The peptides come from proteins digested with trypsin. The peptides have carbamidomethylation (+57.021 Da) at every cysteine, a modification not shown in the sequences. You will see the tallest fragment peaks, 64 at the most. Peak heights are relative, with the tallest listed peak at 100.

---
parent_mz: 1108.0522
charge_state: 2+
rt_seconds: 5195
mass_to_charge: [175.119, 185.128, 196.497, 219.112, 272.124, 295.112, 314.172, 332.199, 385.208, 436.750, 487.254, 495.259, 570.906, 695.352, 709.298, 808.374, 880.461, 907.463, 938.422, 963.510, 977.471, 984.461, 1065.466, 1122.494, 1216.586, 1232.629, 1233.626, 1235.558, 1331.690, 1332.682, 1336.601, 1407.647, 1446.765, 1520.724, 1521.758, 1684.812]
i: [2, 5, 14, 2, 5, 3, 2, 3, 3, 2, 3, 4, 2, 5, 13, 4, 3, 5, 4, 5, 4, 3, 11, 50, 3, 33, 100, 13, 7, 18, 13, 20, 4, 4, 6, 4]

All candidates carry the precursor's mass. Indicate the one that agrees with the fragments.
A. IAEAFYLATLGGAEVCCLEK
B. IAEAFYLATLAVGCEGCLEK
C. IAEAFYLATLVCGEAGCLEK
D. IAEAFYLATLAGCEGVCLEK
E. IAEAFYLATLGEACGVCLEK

Choice A (IAEAFYLATLGGAEVCCLEK). Matched b and y ions by option: 12 for A, 9 for B, 9 for C, 9 for D and 10 for E.

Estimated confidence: high, 90%
Ions assigned:
mz,ion
185.128,b2
272.124,internal AEA
314.172,b3
385.208,b4
495.259,internal AFYL
695.352,b6
709.298,y5
808.374,y6
1065.466,y9
1122.494,y10
1235.558,y11
1336.601,y12
1407.647,y13
1520.724,y14